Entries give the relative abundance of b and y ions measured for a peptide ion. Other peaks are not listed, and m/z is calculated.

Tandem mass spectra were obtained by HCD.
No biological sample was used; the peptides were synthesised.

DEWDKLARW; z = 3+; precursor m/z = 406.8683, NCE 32
[205.097] 10 <y1>
[245.077] 14 <b2>
[361.198] 10 <y2>
[394.724] 20 <y6²⁺>
[432.235] 100 <y3>
[487.764] 10 <y7²⁺>
[545.319] 76 <y4>
[673.414] 36 <y5>
[788.441] 44 <y6>

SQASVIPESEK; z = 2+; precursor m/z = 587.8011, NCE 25
[147.113] 1 <y1>
[216.098] 77 <b2>
[287.135] 27 <b3>
[363.187] 3 <y3>
[374.167] 7 <b4>
[473.235] 7 <b5>
[480.256] 1 <y9²⁺>
[492.230] 1 <y4>
[544.285] 2 <y10²⁺>
[586.320] 7 <b6>
[589.283] 63 <y5>
[702.367] 39 <y6>
[801.435] 19 <y7>
[888.467] 52 <y8>
[959.504] 100 <y9>
[1028.490] 1 <b10>

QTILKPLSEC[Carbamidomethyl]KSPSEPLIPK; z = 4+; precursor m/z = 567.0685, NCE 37
[147.113] 17 <y1>
[230.114] 3 <b2>
[244.166] 100 <y2>
[284.197] 17 <y5²⁺>
[343.198] 1 <b3>
[357.250] 10 <y3>
[440.761] 6 <y8²⁺>
[470.334] 4 <y4>
[561.299] 4 <y15³⁺>
[567.386] 22 <y5>
[603.997] 1 <y16³⁺>
[696.429] 2 <y6>
[736.377] 4 <y13²⁺>
[783.461] 3 <y7>
[841.445] 10 <y15²⁺>
[880.514] 8 <y8>
[967.546] 5 <y9>

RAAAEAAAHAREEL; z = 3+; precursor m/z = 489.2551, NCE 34
[132.102] 11 <y1>
[228.146] 3 <b2>
[250.135] 7 <b5²⁺>
[261.145] 1 <y2>
[285.653] 15 <b6²⁺>
[299.183] 4 <b3>
[370.220] 25 <b4>
[377.696] 100 <y6²⁺>
[390.187] 1 <y3>
[413.214] 24 <y7²⁺>
[425.220] 14 <b9²⁺>
[448.733] 11 <y8²⁺>
[460.738] 4 <b10²⁺>
[484.251] 15 <y9²⁺>
[499.262] 81 <b5>
[538.789] 3 <b11²⁺>
[546.288] 15 <y4>
[548.773] 1 <y10²⁺>
[570.299] 79 <b6>
[584.291] 1 <y11²⁺>
[603.310] 3 <b12²⁺>
[617.325] 83 <y5>
[619.810] 2 <y12²⁺>
[641.337] 57 <b7>
[655.328] 2 <y13²⁺>
[667.832] 10 <b13²⁺>
[712.374] 56 <b8>
[754.384] 57 <y6>
[825.421] 31 <y7>
[849.433] 1 <b9>
[896.458] 11 <y8>
[967.496] 4 <y9>
[1096.538] 1 <y10>
[1167.575] 1 <y11>
[1238.612] 1 <y12>
[1309.650] 1 <y13>

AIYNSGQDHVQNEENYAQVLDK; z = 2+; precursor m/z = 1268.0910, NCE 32
[147.113] 34 <y1>
[185.128] 18 <b2>
[262.140] 67 <y2>
[348.192] 11 <b3>
[375.224] 100 <y3>
[462.235] 11 <b4>
[474.292] 93 <y4>
[549.267] 11 <b5>
[602.351] 40 <y5>
[673.388] 49 <y6>
[734.347] 7 <b7>
[793.348] 10 <b14²⁺>
[836.451] 21 <y7>
[843.908] 12 <y14²⁺>
[849.374] 18 <b8>
[850.369] 27 <b15²⁺>
[901.421] 11 <y15²⁺>
[931.901] 34 <b16²⁺>
[950.494] 23 <y8>
[967.419] 20 <b17²⁺>
[986.433] 57 <b9>
[993.961] 10 <y17²⁺>
[1031.448] 14 <b18²⁺>
[1037.477] 16 <y18²⁺>
[1079.537] 20 <y9>
[1080.983] 13 <b19²⁺>
[1085.501] 46 <b10>
[1094.499] 12 <y19²⁺>
[1176.030] 26 <y20²⁺>
[1208.579] 15 <y10>
[1213.560] 41 <b11>
[1322.622] 22 <y11>
[1327.603] 19 <b12>
[1450.681] 31 <y12>
[1456.645] 17 <b13>
[1549.749] 18 <y13>
[1585.688] 17 <b14>
[1686.808] 14 <y14>
[1699.731] 16 <b15>
[1862.794] 13 <b16>
[1933.831] 22 <b17>

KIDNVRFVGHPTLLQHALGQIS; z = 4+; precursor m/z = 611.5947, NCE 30
[106.050] 81 <y1>
[110.071] 55 <imm H>
[219.134] 40 <y2>
[242.186] 10 <b2>
[357.213] 8 <b3>
[472.265] 7 <y13³⁺>
[570.325] 13 <b5>
[583.825] 50 <b10²⁺>
[619.348] 27 <b16³⁺>
[643.027] 43 <b17³⁺>
[680.722] 15 <b18³⁺>
[699.729] 57 <b19³⁺>
[736.404] 20 <y14²⁺>
[742.415] 100 <b20³⁺>
[859.989] 22 <b15²⁺>
[1049.089] 14 <b19²⁺>

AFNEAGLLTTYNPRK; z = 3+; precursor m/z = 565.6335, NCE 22
[147.113] 2 <y1>
[219.113] 17 <b2>
[333.156] 4 <b3>
[389.714] 1 <y6²⁺>
[400.267] 1 <y3>
[440.238] 1 <y7²⁺>
[462.198] 3 <b4>
[496.780] 3 <y8²⁺>
[514.310] 1 <y4>
[533.235] 1 <b5>
[581.833] 20 <y10²⁺>
[617.351] 27 <y11²⁺>
[677.373] 2 <y5>
[681.872] 20 <y12²⁺>
[738.894] 100 <y13²⁺>
[778.421] 1 <y6>
[812.428] 4 <y14²⁺>
[879.468] 3 <y7>
[992.552] 2 <y8>

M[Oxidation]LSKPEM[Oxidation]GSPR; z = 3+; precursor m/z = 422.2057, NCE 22
[261.127] 11 <b2>
[272.172] 4 <y2>
[282.134] 2 <y5²⁺>
[348.159] 1 <b3>
[351.678] 1 <b6²⁺>
[359.204] 1 <y3>
[395.182] 14 <y7²⁺>
[416.225] 13 <y4>
[425.196] 2 <b7²⁺>
[459.229] 7 <y8²⁺>
[502.745] 100 <y9²⁺>
[559.287] 24 <y10²⁺>
[563.261] 2 <y5>
[702.349] 1 <b6>
[789.356] 12 <y7>

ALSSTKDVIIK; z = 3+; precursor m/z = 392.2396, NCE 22
[147.113] 5 <y1>
[185.128] 11 <b2>
[260.197] 3 <y2>
[272.160] 1 <b3>
[373.281] 1 <y3>
[408.763] 3 <y7²⁺>
[452.279] 6 <y8²⁺>
[472.349] 2 <y4>
[495.795] 100 <y9²⁺>
[552.337] 20 <y10²⁺>
[587.376] 2 <y5>
[703.362] 1 <b7>
[715.471] 1 <y6>
[802.430] 1 <b8>
[816.519] 2 <y7>
[903.551] 1 <y8>

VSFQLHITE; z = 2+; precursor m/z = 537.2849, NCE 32
[148.060] 100 <y1>
[187.108] 45 <b2>
[249.108] 54 <y2>
[499.251] 60 <y4>
[612.335] 30 <y5>
[740.394] 33 <y6>
[887.462] 57 <y7>
[974.494] 90 <y8>